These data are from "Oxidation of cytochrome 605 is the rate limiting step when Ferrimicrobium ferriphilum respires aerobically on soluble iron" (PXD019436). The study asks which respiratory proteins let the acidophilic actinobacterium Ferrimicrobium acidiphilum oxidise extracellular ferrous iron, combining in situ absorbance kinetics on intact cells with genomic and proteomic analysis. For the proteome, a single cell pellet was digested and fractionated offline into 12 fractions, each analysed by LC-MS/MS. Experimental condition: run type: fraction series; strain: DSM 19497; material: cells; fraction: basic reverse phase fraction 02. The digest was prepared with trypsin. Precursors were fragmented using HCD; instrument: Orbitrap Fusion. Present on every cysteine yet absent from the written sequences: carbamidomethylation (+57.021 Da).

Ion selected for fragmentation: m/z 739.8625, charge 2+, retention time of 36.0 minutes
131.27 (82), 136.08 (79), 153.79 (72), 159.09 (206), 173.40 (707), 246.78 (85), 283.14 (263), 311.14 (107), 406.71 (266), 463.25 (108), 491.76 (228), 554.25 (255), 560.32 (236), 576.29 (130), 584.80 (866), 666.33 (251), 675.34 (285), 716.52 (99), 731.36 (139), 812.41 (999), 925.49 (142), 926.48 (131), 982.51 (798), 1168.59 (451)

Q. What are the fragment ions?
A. 560.32 y5, 675.34 y6, 812.41 y7, 406.71 y7++, 925.49 y8, 463.25 y8++, 982.51 y9, 491.76 y9++, 1168.59 y10, 584.80 y10++, 666.33 y11++, 311.14 b2, 554.25 b4, 576.29 y10-NH3++, 283.14 a2, 731.36 p-NH3++, 136.08 Imm-Y, 159.09 Imm-W

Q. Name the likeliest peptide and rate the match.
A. FYWGIHDTVNAR (99%)

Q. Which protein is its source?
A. L-glyceraldehyde 3-phosphate reductase (gpr1, A0A0D8FWV0), residues 83 to 94.

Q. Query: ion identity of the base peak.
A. The identity of the m/z 812.41 peak is y7: the last 7 residues (HDTVNAR), charge 1+.

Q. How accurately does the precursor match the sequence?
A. Calculated m/z 739.8624 implies an error of +0.1 ppm.